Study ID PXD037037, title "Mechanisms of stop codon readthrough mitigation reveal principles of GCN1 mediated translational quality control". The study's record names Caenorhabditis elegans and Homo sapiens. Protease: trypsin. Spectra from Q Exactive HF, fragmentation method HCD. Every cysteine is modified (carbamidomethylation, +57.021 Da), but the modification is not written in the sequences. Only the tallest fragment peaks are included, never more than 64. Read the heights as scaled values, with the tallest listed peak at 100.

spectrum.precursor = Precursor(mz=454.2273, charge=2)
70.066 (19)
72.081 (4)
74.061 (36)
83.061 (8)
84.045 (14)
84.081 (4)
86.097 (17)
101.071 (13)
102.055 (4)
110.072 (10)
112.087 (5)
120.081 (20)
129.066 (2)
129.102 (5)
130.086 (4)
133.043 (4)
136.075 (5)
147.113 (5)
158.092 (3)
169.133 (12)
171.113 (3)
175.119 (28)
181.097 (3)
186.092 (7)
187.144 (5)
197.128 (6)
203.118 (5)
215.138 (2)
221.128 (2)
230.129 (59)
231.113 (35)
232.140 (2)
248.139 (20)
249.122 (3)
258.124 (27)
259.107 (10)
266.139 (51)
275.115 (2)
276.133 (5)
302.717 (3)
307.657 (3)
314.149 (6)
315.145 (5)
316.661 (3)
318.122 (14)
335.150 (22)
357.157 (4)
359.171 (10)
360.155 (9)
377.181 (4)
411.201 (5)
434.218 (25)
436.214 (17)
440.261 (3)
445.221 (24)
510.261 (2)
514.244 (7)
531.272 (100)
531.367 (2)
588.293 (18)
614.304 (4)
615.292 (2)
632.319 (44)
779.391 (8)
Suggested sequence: QFTPVCR (0.99)
Modified residues: only the fixed ones
Chemical formula: C39H62N12O11S
Error: +2.1 ppm
Intensity explained: 74%
Backbone bonds with an ion: 6 of 6
Peak labels:
- P immonium, 70.066
- V immonium, 72.081
- T immonium, 74.061
- Q-17 immonium, 84.045
- a1, 101.071
- R-17 immonium, 112.087
- F immonium, 120.081
- C(cam) immonium, 133.043
- y1-17, 158.092
- int(PV-28), 169.133
- y1, 175.119
- int(PV), 197.128
- int(FT-28), 221.128
- int(FT-18), 231.113
- a2, 248.139
- int(FT), 249.122
- b2-18, 258.124
- b2-17, 259.107
- y4^2, 266.139
- b2, 276.133
- y5-18^2, 307.657
- y5^2, 316.661
- y2-17, 318.122
- y2, 335.150
- int(PVC), 357.157
- b3-18, 359.171
- b3-17, 360.155
- b3, 377.181
- y3, 434.218
- parent-18^2, 445.221
- y4-17, 514.244
- y4, 531.272
- y5-18, 614.304
- y5-17, 615.292
- y5, 632.319
- y6, 779.391